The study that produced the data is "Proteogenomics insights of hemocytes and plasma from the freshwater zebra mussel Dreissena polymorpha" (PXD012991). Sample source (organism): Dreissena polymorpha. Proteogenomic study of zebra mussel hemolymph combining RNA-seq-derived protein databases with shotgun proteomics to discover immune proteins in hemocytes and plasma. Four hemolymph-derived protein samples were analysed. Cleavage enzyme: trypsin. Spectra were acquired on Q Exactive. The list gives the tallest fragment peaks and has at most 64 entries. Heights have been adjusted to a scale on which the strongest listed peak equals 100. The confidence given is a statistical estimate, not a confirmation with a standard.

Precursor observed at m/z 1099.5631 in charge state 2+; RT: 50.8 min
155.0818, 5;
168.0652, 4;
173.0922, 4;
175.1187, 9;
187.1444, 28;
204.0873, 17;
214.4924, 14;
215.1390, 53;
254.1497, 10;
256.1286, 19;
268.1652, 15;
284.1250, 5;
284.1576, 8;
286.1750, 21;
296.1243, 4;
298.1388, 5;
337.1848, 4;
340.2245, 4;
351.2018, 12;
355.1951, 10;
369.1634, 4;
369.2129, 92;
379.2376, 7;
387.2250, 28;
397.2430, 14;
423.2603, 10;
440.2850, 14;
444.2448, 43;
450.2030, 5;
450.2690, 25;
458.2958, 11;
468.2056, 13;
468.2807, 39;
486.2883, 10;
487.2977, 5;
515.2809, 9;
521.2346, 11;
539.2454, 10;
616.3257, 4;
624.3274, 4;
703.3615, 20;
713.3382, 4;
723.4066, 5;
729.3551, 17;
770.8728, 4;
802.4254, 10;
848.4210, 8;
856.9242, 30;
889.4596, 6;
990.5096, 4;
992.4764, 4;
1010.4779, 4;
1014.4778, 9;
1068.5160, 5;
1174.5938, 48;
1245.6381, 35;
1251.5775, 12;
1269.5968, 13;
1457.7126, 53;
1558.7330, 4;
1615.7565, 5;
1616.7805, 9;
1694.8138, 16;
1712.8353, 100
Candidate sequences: {"TLATVPGTPDAPSTSVSTAPAEK": "99%"}
Chemical formula: C94H156N24O36; Theoretical neutral mass: 2197.1114 Da; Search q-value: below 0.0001; Protein: FHA domain-containing protein (DPMN_065973, A0A9D3YWY0); Protein positions: 577-599; Taxon: Dreissena polymorpha
What each peak is:
* 1712.8353 = y18
* 369.2129 = b4-18
* 1457.7126 = y15
* 215.1390 = b2
* 1174.5938 = y12
* 444.2448 = y4
* 468.2807 = b5-18
* 1245.6381 = y13
* 856.9242 = y18^2
* 187.1444 = a2
* 387.2250 = b4
* 286.1750 = b3
* 703.3615 = y7
* 256.1286 = internal PGT
* 729.3551 = y15^2
* 1694.8138 = y18-18
* 268.1652 = b3-18
* 468.2056 = internal PGTPD
* 458.2958 = a5
* 355.1951 = internal TVPG
* 486.2883 = b5
* 802.4254 = y8
* 539.2454 = internal PGTPDA
* 254.1497 = internal VPG
* 515.2809 = y5
* 848.4210 = y18-17^2
* 889.4596 = y9
* 155.0818 = internal PG
* 298.1388 = internal PAE
* 723.4066 = b8-18
* 284.1250 = internal PDA
* 1615.7565 = y17
* 173.0922 = internal AT
* 990.5096 = y10
* 616.3257 = y6
* 770.8728 = y16-18^2
* 1558.7330 = y16